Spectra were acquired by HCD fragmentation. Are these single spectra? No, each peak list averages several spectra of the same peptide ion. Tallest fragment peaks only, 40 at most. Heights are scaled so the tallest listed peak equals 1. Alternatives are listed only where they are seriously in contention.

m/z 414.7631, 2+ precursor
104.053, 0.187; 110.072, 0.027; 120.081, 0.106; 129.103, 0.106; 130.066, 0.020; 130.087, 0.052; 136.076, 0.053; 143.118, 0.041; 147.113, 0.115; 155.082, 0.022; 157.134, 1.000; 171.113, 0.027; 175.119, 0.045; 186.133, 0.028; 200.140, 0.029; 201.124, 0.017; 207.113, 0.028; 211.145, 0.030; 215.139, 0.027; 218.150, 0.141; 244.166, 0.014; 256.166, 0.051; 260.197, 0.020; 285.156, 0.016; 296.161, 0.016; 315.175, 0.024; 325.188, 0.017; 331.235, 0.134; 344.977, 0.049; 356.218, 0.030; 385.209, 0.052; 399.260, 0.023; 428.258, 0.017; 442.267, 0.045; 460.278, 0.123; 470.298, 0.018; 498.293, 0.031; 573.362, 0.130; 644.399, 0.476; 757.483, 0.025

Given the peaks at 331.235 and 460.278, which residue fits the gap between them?
Subtraction gives 129.043, which matches the residue mass of glutamate (E) (129.043).

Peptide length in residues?
Residues: 8.

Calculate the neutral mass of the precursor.
The calculation (m/z − 1.00728) × 2 returns 827.512 Da.

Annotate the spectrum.
y1-H2O (129.103) | y1-NH3 (130.087) | y1 (147.113) | a2 (157.134) | y2-H2O (200.140) | y2-NH3 (201.124) | y2 (218.150) | b3 (256.166) | y3 (331.235) | int. IEL (356.218) | y4-H2O (442.267) | y4 (460.278) | a5 (470.298) | b5 (498.293) | y5 (573.362) | y6 (644.399) | y7 (757.483)

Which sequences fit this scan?
ALAIELAK (confident)

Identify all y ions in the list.
y1, y2, y3, y4, y5, y6 and y7.